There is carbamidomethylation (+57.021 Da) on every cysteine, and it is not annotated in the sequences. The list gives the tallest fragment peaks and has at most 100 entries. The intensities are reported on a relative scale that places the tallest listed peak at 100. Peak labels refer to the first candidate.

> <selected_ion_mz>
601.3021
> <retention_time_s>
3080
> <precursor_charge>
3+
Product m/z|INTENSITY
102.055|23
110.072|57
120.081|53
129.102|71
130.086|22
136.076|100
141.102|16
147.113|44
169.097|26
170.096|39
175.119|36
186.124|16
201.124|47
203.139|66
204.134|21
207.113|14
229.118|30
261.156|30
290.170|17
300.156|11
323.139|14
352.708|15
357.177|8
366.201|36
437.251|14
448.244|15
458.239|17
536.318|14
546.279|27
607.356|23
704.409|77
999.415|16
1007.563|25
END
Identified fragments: 175.12 is y1 | 437.25 is y3 | 536.32 is y4 | 607.36 is y5 | 704.41 is y6 | 352.71 is y6^2 | 1007.56 is y9 | 229.12 is b2 | 300.16 is b3 | 999.42 is b9 | 201.12 is a2 | 141.10 is int PA-CO | 169.10 is int PA | 102.06 is Imm-E | 110.07 is Imm-H | 120.08 is Imm-F | 136.08 is Imm-Y
Candidates, best first:
1. VEADDHQGFVPAVYVR	confident, 99%
Mods: none
Theoretical neutral mass: 1800.8795 Da
Precursor mass error: +2.8 ppm
Intensity explained: 56%
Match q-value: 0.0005
Protein's organism: Equus caballus
Measured neutral mass: 1800.884 Da

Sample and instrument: The sample under study is from Equus caballus. Conditions of this sample: material: synovial fluid; extract: ProteoMiner depleted. Enzyme used for proteolysis: trypsin. Data acquired on Q Exactive.